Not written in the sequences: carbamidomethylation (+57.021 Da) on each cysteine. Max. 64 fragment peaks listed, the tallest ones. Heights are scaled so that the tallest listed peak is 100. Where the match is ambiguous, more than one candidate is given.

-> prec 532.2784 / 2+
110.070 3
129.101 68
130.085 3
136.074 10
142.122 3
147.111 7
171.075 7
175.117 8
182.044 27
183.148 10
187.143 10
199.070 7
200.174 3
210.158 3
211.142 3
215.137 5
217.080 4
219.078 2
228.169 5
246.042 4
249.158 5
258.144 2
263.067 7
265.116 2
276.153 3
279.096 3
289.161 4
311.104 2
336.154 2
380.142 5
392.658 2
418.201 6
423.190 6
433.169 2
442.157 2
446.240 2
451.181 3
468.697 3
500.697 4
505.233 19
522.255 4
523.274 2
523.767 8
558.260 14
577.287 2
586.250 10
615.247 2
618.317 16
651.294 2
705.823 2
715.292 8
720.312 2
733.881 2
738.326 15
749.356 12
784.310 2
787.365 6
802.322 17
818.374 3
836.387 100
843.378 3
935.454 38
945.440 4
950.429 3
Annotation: 175.12 = y1 +R, 418.20 = y4 +GGE, 505.23 = y5 +S, 618.32 = y6 +L, 749.36 = y7 +M, 836.39 = y8 +S, 935.45 = y9 +V, 228.17 = b2 +KV, 446.24 = b4 +SM, 818.37 = y8-H2O, 210.16 = b2-H2O, 211.14 = b2-NH3, 200.17 = a2, 523.27 = prec-H2O^2+, 523.77 = prec-NH3^2+, 219.08 = internal SM, 258.14 = internal LSG
Proposed peptide: KVSMLSGGER, 99%
Modified residues: none; Elemental formula: C43H78N14O15S; Calculated monoisotopic mass: 1062.5492 Da; Mass error: -6.5 ppm; Organism: Flavobacterium johnsoniae; Neutral mass: 1062.542 Da
Another precursor seems to contribute: IYTQPGDGGR/2 at m/z 532.26, with 289.16 = y3, 558.26 = y6, 787.37 = y8, 950.43 = y9

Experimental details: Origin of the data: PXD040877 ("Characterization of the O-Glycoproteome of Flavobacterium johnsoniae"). Derived from Flavobacterium johnsoniae UW101. Recorded for this sample: strain: UW101; material: soluble fraction; extract: SDS-PAGE gel bands, trypsin digest. Digest: trypsin. The mass spectrometer was Orbitrap Fusion Lumos.